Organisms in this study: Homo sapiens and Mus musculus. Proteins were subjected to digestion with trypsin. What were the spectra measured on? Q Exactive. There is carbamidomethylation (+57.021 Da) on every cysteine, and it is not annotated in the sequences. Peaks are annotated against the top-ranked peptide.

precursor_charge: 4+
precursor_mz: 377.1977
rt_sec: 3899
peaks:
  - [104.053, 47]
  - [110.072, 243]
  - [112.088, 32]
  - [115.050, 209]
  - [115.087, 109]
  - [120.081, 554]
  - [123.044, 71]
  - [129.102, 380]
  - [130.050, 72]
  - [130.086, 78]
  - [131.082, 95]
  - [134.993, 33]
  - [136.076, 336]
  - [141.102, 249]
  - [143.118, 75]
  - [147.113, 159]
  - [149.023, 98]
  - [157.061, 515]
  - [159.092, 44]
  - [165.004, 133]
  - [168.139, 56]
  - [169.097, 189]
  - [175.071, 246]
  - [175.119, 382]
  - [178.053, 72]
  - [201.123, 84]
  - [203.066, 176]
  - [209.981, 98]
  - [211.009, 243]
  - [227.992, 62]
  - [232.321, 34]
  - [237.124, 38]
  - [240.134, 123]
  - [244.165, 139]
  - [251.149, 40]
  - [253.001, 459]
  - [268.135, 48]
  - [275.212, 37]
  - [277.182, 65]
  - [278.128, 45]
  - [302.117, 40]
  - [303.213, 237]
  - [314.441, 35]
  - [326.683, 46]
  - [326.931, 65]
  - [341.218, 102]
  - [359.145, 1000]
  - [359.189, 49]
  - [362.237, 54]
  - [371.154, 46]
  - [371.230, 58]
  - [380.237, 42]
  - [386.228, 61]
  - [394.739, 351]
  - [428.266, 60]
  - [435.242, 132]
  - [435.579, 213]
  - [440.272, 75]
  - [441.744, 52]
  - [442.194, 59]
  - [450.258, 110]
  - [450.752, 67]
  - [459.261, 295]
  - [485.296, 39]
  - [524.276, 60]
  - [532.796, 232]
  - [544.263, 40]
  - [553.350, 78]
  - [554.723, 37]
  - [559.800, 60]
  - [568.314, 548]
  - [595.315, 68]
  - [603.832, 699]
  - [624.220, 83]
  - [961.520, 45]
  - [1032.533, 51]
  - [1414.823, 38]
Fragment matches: y1 +R = 175.119, y2 +K = 303.213, y6++ = 394.739, y7++ +E = 459.261, y8++ +F = 532.796, y9++ +A = 568.314, y10++ +A = 603.832, y11+++ +P = 435.242, y11++++ = 326.683, b2 +SD = 203.066, b4 +PA = 371.154, b5 +A = 442.194, y6-NH3++ = 386.228, y7-H2O++ = 450.258, y7-NH3++ = 450.752, y9-NH3++ = 559.800, y10-NH3++ = 595.315, a2 = 175.071, internal-PAA = 240.134, internal-LEK = 371.230, Imm-R-NH3 = 112.088, Imm-F = 120.081, y11++++ iso1 = 326.931
Assignment: SDPAAFESRLEKR (0.99)
Modified residues: none
Calculated mass: 1504.7634 Da
Bonds covered: 8 of 12
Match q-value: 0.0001
Measured neutral mass: 1504.762 Da
Residues whose order the peaks leave open: S1-D2, S8-E11